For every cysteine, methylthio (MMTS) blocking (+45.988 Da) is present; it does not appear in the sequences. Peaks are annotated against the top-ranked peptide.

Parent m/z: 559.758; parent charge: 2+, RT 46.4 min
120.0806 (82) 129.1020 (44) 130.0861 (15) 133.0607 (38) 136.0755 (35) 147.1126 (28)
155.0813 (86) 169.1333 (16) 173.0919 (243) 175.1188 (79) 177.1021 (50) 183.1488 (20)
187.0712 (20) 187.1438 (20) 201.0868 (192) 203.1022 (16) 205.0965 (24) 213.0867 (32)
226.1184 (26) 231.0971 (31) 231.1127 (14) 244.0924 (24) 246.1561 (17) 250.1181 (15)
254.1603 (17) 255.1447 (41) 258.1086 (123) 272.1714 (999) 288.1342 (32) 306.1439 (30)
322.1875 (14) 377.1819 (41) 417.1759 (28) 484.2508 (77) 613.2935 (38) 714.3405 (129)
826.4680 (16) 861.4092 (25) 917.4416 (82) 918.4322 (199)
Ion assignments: 175.1188 is y1 +R, 272.1714 is y2 +P, 484.2508 is y4 +PD, 613.2935 is y5 +E, 714.3405 is y6 +T, 861.4092 is y7 +F, 918.4322 is y8 +G, 201.0868 is b2 +AE, 258.1086 is b3 +G, 254.1603 is y2-H2O, 255.1447 is y2-NH3, 173.0919 is a2, 177.1021 is internal GF-CO, 187.0712 is internal EG, 203.1022 is internal TE-CO, 205.0965 is internal GF, 213.0867 is internal PD, 231.0971 is internal TE, 288.1342 is internal GFT-H2O, 306.1439 is internal GFT, 120.0806 is imm. F
Peptide matches:
* AEGFTEPDPR (prob. 0.99)
Elemental formula: C48H71N13O18; Matched intensity: 81%; Bond coverage: 7 of 9; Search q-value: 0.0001; Protein's organism: Marchantia polymorpha; Observed mass: 1117.501 Da; Order taken from the database: A1-E2, P7-D8

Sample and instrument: Organism: Marchantia polymorpha. The proteins underwent trypsin digestion. How were the spectra acquired? On Orbitrap Exploris 480, using HCD.